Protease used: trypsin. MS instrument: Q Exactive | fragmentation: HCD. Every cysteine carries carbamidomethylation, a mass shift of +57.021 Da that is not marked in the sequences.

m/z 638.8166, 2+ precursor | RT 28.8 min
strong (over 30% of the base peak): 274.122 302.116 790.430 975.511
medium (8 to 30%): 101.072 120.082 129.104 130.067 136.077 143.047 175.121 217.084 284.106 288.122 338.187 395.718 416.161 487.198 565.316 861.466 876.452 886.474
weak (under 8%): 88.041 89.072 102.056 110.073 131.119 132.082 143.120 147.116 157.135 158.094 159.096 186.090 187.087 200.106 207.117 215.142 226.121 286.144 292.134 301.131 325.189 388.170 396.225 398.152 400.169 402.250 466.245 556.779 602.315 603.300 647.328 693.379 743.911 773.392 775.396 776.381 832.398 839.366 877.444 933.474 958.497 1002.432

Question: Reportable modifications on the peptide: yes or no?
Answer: No, nothing to report.

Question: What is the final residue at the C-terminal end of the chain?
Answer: R, that is, arginine.

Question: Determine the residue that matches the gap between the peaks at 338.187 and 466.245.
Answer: The spacing of 128.058 matches glutamine (Q), whose residue mass is 128.059.

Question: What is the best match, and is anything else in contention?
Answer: DWNAPQVQYR
Match probability: 99%

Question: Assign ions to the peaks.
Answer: a1 88.041; imm. Q 101.072; imm. Y 136.077; y1-NH3 158.094; imm. W 159.096; y1 175.121; NA internal 186.090; PQ internal 226.121; a2 274.122; b2-H2O 284.106; QY internal 292.134; WN internal 301.131; b2 302.116; PQV internal 325.189; y2 338.187; a3 388.170; y6 2+ 395.718; b3-H2O 398.152; b3 416.161; y3 466.245; b4 487.198; y4 565.316; y5 693.379; y6 790.430; y7 861.466; y8 975.511

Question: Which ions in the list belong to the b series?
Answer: b2, b3 and b4.